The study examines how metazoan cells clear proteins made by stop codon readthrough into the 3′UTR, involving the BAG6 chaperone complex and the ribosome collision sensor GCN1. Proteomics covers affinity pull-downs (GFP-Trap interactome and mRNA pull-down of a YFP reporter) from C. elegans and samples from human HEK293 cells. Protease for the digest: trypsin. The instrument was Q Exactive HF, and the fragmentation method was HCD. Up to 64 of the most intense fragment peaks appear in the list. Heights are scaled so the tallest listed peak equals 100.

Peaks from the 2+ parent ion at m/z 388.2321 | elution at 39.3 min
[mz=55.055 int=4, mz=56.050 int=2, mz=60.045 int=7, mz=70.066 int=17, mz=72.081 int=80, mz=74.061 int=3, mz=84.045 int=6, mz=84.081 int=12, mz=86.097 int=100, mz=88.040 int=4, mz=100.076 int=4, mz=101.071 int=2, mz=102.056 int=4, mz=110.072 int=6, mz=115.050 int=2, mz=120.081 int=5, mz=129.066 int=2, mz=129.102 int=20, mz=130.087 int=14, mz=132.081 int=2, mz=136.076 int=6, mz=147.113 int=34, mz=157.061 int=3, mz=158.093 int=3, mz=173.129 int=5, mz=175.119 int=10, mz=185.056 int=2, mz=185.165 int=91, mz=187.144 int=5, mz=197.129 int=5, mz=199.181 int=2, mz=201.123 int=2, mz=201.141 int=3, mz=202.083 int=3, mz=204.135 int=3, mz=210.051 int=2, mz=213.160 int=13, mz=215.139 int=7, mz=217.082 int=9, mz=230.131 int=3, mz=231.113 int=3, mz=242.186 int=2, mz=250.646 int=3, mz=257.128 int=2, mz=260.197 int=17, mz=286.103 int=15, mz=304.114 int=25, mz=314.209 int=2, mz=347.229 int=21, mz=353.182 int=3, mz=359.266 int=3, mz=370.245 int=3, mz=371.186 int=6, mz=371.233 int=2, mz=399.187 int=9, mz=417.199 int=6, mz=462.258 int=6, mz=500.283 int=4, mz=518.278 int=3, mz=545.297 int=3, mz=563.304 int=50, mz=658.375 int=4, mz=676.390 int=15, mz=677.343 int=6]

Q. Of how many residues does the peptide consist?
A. Its length is 7 residues.

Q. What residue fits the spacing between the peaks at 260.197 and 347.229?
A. Taking the difference yields 87.032, in agreement with serine (S), residue mass 87.032.

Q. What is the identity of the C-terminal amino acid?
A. Lysine (K).

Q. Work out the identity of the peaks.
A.
* 86.097 = Imm-L/I
* 185.165 = a2
* 72.081 = Imm-V
* 563.304 = y5
* 147.113 = y1
* 304.114 = internal TDS
* 347.229 = y3
* 129.102 = y1-H2O
* 260.197 = y2
* 676.390 = y6
* 286.103 = internal TDS-H2O
* 130.087 = y1-NH3
* 213.160 = b2
* 84.081 = Imm-K-NH3
* 217.082 = internal TD
* 215.139 = internal IT
* 60.045 = Imm-S
* 462.258 = y4
* 417.199 = internal ITDS
* 197.129 = internal IT-H2O
* 187.144 = internal IT-CO
* 173.129 = internal SI-CO
* 658.375 = y6-H2O
* 88.040 = Imm-D
* 545.297 = y5-H2O
* 74.061 = Imm-T
* 242.186 = y2-H2O
* 314.209 = b3
* 201.123 = internal SI

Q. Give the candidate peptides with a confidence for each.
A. VITDSIK, 0.99

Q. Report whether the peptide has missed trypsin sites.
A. Count: 0.